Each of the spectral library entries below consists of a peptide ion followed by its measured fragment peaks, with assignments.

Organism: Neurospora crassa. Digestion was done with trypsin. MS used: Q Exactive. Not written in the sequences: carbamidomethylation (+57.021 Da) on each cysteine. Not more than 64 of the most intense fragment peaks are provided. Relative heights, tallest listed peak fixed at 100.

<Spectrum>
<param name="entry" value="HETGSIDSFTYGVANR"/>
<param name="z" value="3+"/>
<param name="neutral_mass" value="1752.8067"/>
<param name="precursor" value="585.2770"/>
<m_z>101.072 102.056 110.072 112.087 115.087 120.081 129.103 130.087 136.064 136.076 141.102 143.118 147.113 152.057 157.097 157.110 157.134 158.093 165.103 169.098 171.113 173.129 175.119 183.114 183.150 184.074 184.107 185.092 185.130 187.145 197.129 199.182 201.125 207.113 212.104 218.150 228.135 237.124 245.126 267.110 270.186 305.181 324.193 341.147 360.199 384.236 386.240 394.212 459.273 512.214 513.349 516.290 576.820 607.286 679.353 686.886 736.423 739.351 740.323 780.405 786.336 787.415 809.346 1040.534</m_z>
<i>9 8 41 17 9 100 43 10 6 33 4 8 20 11 4 5 13 7 9 14 11 5 42 4 4 5 4 8 9 5 4 8 10 9 8 9 5 9 5 15 5 8 4 7 5 10 11 8 4 8 4 36 5 5 22 9 4 5 12 14 4 26 8 4</i>
<annotation>"" "Imm-E" "Imm-H" "Imm-R-NH3" "" "Imm-F" "internal-GV-CO" "" "" "Imm-Y" "" "internal-VA-CO" "" "" "internal-GV" "y1-H2O" "" "y1-NH3" "" "" "internal-VA" "internal-SI-CO" "y1" "internal-SI-H2O" "" "" "" "" "" "" "" "" "internal-SI" "" "" "" "internal-GVA" "" "" "b2" "" "" "" "" "y3" "" "" "" "y4" "b5" "" "y5" "" "b6-H2O" "y6" "" "" "" "b7" "y7" "" "" "b8-H2O" ""</annotation>
</Spectrum>
Match probability: 99%